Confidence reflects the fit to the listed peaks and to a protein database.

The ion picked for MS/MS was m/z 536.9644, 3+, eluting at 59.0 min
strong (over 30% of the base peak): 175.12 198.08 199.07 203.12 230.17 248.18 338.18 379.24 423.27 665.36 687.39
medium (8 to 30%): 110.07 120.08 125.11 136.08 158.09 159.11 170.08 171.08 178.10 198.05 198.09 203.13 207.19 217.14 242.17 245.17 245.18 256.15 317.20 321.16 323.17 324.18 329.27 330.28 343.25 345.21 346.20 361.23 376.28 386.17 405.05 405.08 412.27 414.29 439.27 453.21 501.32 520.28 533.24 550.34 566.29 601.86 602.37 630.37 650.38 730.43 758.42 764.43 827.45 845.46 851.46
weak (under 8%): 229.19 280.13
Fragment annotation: Y immonium = 136.08 | y1-NH3 = 158.09 | y1 = 175.12 | cleaved tag = 230.17 | y2-NH3 = 321.16 | y5-H2O 2+ = 324.18 | y2 = 338.18 | b1 = 343.25 | b2 = 414.29 | y3 = 453.21 | b3 = 501.32 | y4 = 566.29 | a4 = 602.37 | b4 = 630.37 | y5 = 665.36 | b5 = 687.39 | a6 = 730.43 | b6 = 758.42 | y6 = 764.43 | b7-H2O = 827.45 | b7 = 845.46 | y7 = 851.46
Top hit: [TMT6plex]-LASEGASVVIDYR - near certain
Modifications: a TMT 6/10/11-plex tag on the N-terminus | Precursor error: -0.5 ppm | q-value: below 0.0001 | Precursor neutral mass: 1607.871 Da | Order not fixed by the main ion series: none

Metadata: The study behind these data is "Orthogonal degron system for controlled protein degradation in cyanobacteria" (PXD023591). Species sampled: Synechococcus elongatus PCC 7942 = FACHB-805. Sample conditions: strain: PCC 7942; method: TMT labelling, nanoLC-MS/MS Q Exactive HF-X, HCD DDA; mixed conditions: uninduced, 2 h induced, 4 h induced degron system (3 replicates each). Proteolytic enzyme: trypsin.